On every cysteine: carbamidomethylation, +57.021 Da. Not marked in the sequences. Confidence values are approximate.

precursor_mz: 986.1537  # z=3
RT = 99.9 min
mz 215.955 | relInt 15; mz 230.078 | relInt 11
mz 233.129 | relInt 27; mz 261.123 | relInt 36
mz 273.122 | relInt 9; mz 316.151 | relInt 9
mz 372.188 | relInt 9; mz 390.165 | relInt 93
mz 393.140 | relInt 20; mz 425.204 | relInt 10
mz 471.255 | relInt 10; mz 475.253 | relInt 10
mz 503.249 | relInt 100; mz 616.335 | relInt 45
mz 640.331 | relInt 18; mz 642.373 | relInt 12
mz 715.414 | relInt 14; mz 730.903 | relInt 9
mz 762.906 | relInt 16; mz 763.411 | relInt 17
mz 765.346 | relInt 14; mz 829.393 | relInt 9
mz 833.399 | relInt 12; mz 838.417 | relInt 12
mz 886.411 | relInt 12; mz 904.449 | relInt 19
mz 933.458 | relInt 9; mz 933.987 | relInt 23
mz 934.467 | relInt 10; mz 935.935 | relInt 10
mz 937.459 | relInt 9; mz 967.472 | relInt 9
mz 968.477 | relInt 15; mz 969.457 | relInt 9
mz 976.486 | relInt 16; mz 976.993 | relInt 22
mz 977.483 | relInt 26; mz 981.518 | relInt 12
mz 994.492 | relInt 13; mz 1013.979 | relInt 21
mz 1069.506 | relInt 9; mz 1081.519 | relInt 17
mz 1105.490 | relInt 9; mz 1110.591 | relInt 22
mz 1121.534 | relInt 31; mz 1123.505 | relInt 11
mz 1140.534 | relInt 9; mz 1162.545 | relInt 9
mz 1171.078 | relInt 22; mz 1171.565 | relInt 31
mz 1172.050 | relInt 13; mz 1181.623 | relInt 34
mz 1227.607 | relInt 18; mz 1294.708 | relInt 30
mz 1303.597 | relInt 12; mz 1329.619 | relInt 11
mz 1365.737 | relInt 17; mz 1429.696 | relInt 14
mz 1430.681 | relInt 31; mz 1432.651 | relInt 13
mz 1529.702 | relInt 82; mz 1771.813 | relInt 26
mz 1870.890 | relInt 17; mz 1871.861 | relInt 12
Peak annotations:
  425.204 y(3)
  640.331 y(5)
  1140.534 y(9)
  1303.597 y(10)
  1432.651 y(11)
  1529.702 y(12)
  765.346 y(12) 2+
  829.393 y(13) 2+
  1771.813 y(14)
  886.411 y(14) 2+
  1870.890 y(15)
  935.935 y(15) 2+
  1013.979 y(17) 2+
  1121.534 y(19) 2+
  1171.078 y(20) 2+
  1227.607 y(21) 2+
  261.123 b(2)
  390.165 b(3)
  503.249 b(4)
  616.335 b(5)
  715.414 b(6)
  994.492 y(8)-NH3
  1123.505 y(9)-NH3
  976.486 y(16)-H2O 2+
  1069.506 y(18)-NH3 2+
  1162.545 y(20)-NH3 2+
  233.129 a(2)
  475.253 a(4)
  273.122 SQG internal
  372.188 VSQG internal
  976.993 y(16)-H2O 2+ isotope
Hits: {"[+26.0157]-YAELLVSQGVVNQPEYEEEISKYDK": "probable"}
Monoisotopic mass: 2955.4389 Da
Precursor error: +0.1 ppm
Bond coverage: 15 of 24
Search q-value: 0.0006
Source protein: 2-oxoglutarate dehydrogenase complex component E1 (Ogdh, Q60597)
Taxon: Mus musculus
Neutral mass: 2955.439 Da

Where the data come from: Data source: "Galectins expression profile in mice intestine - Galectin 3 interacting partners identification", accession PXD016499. Sampled organism(s): Mus musculus. Sample details: strain: C57BL/6; material: jejunum enterocytes. Enzyme used for proteolysis: trypsin. Fragmentation was done with HCD.